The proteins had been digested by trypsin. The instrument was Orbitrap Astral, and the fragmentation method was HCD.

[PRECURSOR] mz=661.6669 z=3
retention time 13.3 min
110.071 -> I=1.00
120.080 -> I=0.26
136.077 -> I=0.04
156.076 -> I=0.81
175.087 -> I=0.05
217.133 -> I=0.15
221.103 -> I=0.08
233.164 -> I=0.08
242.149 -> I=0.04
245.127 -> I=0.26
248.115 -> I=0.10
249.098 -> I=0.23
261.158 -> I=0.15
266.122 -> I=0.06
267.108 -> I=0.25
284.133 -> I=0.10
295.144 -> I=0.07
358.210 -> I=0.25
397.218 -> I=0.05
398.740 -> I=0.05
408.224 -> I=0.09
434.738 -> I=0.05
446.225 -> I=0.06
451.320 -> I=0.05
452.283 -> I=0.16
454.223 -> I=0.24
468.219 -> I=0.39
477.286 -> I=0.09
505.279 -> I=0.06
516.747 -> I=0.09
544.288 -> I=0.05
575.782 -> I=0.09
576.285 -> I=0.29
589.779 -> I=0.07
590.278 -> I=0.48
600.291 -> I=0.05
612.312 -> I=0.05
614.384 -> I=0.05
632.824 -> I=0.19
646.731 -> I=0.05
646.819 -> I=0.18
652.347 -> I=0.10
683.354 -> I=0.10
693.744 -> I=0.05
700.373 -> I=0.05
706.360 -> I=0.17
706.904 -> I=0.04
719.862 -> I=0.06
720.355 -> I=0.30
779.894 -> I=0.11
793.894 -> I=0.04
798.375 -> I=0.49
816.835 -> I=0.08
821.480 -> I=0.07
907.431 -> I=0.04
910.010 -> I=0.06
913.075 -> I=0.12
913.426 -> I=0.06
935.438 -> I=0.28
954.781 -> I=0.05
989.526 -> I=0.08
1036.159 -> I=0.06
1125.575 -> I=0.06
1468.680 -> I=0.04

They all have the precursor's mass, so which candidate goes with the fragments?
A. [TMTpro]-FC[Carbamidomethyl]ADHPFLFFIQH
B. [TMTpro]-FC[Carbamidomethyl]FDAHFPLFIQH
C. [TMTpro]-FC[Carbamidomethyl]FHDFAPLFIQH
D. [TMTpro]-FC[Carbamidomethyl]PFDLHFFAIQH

A.

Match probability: 99%
Fragment assignments:
mz,ion
110.07,H immonium
156.08,y(1)
798.38,b(4)
590.28,b(7)²⁺
468.22,b(5)²⁺
720.36,b(9)²⁺
935.44,b(5)
120.08,F immonium
245.13,internal PF
358.21,internal PFL
267.11,y(2)-NH3
646.82,b(8)²⁺
452.28,b(1)
217.13,internal PF-CO
261.16,internal FL
284.13,y(2)
683.35,b(3)
652.35,internal PFLFF
408.22,internal FLF
516.75,b(6)²⁺
233.16,internal FL-CO
295.14,internal FF
266.12,y(2)-H2O
505.28,internal PFLF
397.22,y(3)
544.29,y(4)
612.31,b(2)
793.89,b(10)²⁺
242.15,internal IQ